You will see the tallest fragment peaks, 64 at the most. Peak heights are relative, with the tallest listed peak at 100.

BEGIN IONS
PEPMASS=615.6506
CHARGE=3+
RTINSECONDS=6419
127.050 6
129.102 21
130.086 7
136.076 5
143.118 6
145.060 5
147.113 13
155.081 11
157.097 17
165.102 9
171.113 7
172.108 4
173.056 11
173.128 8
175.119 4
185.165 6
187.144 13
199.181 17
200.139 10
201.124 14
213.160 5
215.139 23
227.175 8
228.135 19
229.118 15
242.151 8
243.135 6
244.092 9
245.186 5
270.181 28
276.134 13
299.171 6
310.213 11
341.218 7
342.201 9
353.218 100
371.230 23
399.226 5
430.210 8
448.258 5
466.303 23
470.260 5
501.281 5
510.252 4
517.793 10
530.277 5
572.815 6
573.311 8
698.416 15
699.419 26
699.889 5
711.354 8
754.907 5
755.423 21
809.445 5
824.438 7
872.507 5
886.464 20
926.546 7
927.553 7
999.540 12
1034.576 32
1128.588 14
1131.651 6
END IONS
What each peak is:
147.113 y1
448.258 y4
755.423 y7
886.464 y8
999.540 y9
1128.588 y10
173.056 b2
129.102 y1-H2O
130.086 y1-NH3
754.907 y14-NH3²⁺
145.060 a2
Leading candidate: GDFQGLVEIMGHLMAVK - 90%
Modifications: none | Chemical formula: C82H133N21O23S2 | Error: -1.3 ppm | Intensity explained: 17% | From protein: Dynein axonemal heavy chain 9 (DNAH9, Q9NYC9) | Location: 1140-1156 | Organism: Homo sapiens

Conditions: This sample is of Homo sapiens origin. Experimental condition: material: lung tissue; clinical group: lung adenocarcinoma tumor; method: nanoLC-MS/MS, Q Exactive Plus, data-dependent, label-free. Cleavage enzyme: trypsin. Fragmentation was carried out by HCD.